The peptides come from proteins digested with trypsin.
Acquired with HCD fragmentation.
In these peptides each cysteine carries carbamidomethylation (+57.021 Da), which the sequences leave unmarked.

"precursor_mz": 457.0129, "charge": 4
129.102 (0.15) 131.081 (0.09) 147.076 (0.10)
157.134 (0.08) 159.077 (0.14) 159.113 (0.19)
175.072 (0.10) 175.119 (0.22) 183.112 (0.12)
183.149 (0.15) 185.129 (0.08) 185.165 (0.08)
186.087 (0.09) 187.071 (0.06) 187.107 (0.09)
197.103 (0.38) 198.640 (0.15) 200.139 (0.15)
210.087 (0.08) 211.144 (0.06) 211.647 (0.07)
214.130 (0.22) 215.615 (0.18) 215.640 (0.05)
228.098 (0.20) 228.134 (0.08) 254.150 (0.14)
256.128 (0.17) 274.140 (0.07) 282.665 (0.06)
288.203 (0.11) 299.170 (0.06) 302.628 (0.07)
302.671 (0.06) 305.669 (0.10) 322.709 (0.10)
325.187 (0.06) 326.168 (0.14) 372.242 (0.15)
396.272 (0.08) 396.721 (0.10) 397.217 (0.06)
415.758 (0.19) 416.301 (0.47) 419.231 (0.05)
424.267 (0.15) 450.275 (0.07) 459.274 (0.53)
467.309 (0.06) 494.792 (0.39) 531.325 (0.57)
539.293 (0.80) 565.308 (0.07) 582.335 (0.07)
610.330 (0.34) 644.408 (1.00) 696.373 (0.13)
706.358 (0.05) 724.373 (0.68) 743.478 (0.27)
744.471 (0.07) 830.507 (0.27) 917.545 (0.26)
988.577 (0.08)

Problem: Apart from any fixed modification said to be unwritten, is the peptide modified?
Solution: No, none.

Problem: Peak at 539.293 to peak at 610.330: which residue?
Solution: The separation is 71.037, consistent with alanine (A) at residue mass 71.037.

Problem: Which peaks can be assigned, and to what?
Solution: 131.08 (internal-AS-CO); 147.08 (internal-SS-CO); 157.13 (internal-LA-CO); 159.08 (internal-AS); 159.11 (internal-SV-CO); 175.07 (internal-SS); 175.12 (y1); 183.15 (internal-PL-CO); 185.13 (internal-LA); 186.09 (internal-AN); 187.07 (internal-DA); 187.11 (internal-SV); 197.10 (b2-NH3); 200.14 (y3-NH3^2); 211.14 (internal-PL); 214.13 (b2); 228.13 (internal-NL); 256.13 (internal-SSV-H2O); 274.14 (internal-SSV); 288.20 (y2); 299.17 (internal-ANL); 305.67 (b6^2); 322.71 (y5^2); 326.17 (internal-PLD); 372.24 (y6^2); 396.27 (a4); 415.76 (y7^2); 416.30 (y3); 419.23 (b8^2); 424.27 (b4); 459.27 (y8^2); 494.79 (y9^2); 531.33 (y4); 539.29 (b5); 582.34 (a6); 610.33 (b6); 644.41 (y5); 696.37 (b14-H2O^2); 706.36 (b7-H2O); 724.37 (b7); 743.48 (y6); 830.51 (y7); 917.55 (y8); 988.58 (y9)

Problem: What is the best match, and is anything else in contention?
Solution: GRPLDANLASSVLDKLR [near certain, 99%]

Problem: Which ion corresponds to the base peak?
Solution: m/z 644.408: y5, the last 5 residues (LDKLR), charge 1+.

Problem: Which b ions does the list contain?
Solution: b2, b4, b5, b6, b7 and b8.

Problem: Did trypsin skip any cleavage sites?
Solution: Cleavage did not occur after K15; the total is 1.